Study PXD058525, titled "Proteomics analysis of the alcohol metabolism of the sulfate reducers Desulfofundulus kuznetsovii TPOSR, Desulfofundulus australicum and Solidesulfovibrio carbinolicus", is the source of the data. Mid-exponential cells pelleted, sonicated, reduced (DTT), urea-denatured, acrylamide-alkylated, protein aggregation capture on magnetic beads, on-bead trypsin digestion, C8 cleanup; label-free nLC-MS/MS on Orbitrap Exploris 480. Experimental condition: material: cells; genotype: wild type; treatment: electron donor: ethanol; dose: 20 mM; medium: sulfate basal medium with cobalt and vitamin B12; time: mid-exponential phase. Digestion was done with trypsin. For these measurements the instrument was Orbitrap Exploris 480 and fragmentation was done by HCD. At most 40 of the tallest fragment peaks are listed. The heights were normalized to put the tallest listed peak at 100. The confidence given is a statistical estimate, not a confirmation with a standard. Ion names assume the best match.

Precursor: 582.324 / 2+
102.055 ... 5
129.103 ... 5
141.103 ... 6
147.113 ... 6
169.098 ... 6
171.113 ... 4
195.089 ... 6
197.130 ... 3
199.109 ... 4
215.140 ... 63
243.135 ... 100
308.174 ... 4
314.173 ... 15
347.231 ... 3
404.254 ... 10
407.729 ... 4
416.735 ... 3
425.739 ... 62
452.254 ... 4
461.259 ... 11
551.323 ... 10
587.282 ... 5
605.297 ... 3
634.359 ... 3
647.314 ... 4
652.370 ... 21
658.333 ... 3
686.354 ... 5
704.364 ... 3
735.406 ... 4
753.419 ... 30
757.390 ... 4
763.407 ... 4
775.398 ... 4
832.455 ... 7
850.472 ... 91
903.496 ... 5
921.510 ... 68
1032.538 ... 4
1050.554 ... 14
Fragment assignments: y1 147.113, y3 347.231, y4 404.254, y5 551.323, y6 652.370, y7 753.419, y8 850.472, y8^2 425.739, y9 921.510, y9^2 461.259, y10 1050.554, b2 243.135, b3 314.173, y1-H2O 129.103, y6-H2O 634.359, y7-H2O 735.406, y8-H2O 832.455, y8-H2O^2 416.735, y9-H2O 903.496, y9-H2O^2 452.254, y10-H2O 1032.538, a2 215.140, AP-CO internal 141.103, AP internal 169.098, PT-CO internal 171.113, PT internal 199.109, PTTFGT internal 605.297, Imm-E 102.055
Putative peptide: LEAPTTFGTVK (confident)
Modified residues: none; Theoretical neutral mass: 1162.6234 Da; Bond coverage: 9 of 10; Precursor neutral mass: 1162.633 Da; Order not shown by the fragments: T9-V10